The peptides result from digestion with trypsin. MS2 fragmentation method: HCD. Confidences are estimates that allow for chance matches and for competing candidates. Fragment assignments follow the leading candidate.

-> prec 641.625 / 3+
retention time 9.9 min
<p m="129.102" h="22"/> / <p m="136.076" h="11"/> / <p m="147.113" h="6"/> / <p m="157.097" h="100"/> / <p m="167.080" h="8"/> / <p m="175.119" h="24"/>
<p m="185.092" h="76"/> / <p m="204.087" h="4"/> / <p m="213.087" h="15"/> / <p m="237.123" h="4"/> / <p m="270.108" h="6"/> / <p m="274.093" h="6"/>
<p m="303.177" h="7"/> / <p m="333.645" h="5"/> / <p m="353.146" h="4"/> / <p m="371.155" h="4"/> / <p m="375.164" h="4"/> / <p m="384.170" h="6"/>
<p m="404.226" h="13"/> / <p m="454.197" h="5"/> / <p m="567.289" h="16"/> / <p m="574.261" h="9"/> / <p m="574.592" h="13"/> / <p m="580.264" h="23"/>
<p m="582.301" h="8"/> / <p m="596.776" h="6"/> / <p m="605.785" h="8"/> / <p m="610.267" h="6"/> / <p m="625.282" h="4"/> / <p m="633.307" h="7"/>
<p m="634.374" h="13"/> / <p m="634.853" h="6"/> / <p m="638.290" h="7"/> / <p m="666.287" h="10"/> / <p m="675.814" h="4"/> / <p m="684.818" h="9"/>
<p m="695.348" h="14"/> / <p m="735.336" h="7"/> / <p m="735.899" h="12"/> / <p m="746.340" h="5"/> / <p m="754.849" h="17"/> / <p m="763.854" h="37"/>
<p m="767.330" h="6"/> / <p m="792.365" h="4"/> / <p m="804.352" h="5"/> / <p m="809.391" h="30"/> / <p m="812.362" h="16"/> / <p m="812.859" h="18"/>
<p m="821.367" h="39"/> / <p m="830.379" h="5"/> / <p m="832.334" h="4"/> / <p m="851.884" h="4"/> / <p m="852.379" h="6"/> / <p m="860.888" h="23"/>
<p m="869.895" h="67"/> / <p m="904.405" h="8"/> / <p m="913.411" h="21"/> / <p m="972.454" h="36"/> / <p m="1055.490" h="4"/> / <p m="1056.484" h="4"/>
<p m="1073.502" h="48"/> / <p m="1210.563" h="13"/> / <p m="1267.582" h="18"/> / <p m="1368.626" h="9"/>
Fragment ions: Y immonium at 136.076; a2 at 157.097; b2-H2O at 167.080; y1 at 175.119; b2 at 185.092; PD internal at 213.087; PDG internal at 270.108; y2 at 303.177; PDGT internal at 371.155; y3 at 404.226; b5 at 454.197; y4 at 567.289; y15 3+ at 580.264; y9-H2O 2+ at 596.776; y9 2+ at 605.785; y11-H2O 2+ at 675.814; y11 2+ at 684.818; y5 at 695.348; y12 2+ at 735.336; y13-H2O 2+ at 754.849; y13 2+ at 763.854; y6-NH3 at 792.365; y6 at 809.391; y14-H2O 2+ at 812.362; y14-NH3 2+ at 812.859; y14 2+ at 821.367; y15-H2O 2+ at 860.888; y15 2+ at 869.895; y16-H2O 2+ at 904.405; y16 2+ at 913.411; y7 at 972.454; y8-H2O at 1055.490; y8-NH3 at 1056.484; y8 at 1073.502; y9 at 1210.563; y10 at 1267.582; y11 at 1368.626
Interpretation: PSPDGTTGHTYNQYTQR
Conf.: 99%
Formula: C81H119N25O30
Calculated monoisotopic mass: 1921.8555 Da